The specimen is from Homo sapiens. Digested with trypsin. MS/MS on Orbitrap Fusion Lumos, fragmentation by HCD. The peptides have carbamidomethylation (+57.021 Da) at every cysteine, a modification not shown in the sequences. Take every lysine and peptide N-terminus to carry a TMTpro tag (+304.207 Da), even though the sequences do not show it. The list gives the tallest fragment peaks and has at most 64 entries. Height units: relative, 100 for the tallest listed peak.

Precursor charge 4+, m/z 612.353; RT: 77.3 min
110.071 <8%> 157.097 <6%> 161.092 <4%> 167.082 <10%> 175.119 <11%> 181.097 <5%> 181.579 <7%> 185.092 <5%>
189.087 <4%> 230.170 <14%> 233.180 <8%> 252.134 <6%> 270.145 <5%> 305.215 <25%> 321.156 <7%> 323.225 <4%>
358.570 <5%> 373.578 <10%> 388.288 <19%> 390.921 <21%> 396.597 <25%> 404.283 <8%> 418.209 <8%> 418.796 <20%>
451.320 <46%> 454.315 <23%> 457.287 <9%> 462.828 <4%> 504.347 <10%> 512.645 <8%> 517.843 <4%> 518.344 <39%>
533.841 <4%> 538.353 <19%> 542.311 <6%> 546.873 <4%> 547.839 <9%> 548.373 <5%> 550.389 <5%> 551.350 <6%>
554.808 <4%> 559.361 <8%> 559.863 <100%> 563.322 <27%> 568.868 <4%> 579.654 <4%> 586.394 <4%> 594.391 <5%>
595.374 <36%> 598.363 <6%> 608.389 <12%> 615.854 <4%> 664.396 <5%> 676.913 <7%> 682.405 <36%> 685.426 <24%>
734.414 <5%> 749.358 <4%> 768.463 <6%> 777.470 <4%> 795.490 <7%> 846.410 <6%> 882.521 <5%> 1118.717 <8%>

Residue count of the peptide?
The peptide has 15 residues.

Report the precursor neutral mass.
The expression (m/z − 1.00728) × 4 evaluates to 2445.383 Da.

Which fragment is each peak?
451.320: y1 +K, 538.353: y2 +S, 595.374: y3 +G, 682.405: y4 +S, 795.490: y5 +L, 882.521: y6 +S, 615.854: y10^2, 404.283: b1 +V, 418.796: b2^2 +K, 454.315: b3^2 +A, 518.344: b4^2 +Q, 734.414: b8^2, 664.396: y4-18, 1118.717: b5-98, 559.863: b5-98^2, 608.389: b6-98^2, 685.426: b8-98^2, 157.097: int. PS-28, 167.082: int. PS-18, 185.092: int. PS, 252.134: int. PPG, 504.347: int. KA, 305.215: cleaved tag

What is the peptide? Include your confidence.
  VKAQT[+79.9663]PPGPSLSGSK	99%

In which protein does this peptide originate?
Serine/arginine repetitive matrix protein 2 (SRRM2, Q9UQ35), residues 999 to 1013.

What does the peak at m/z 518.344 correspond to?
At m/z 518.344: b4^2, corresponding to the first 4 residues (VKAQ), charge 2+.

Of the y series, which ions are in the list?
y1, y2, y3, y4, y5, y6 and y10.

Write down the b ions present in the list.
b1, b2, b3, b4 and b8.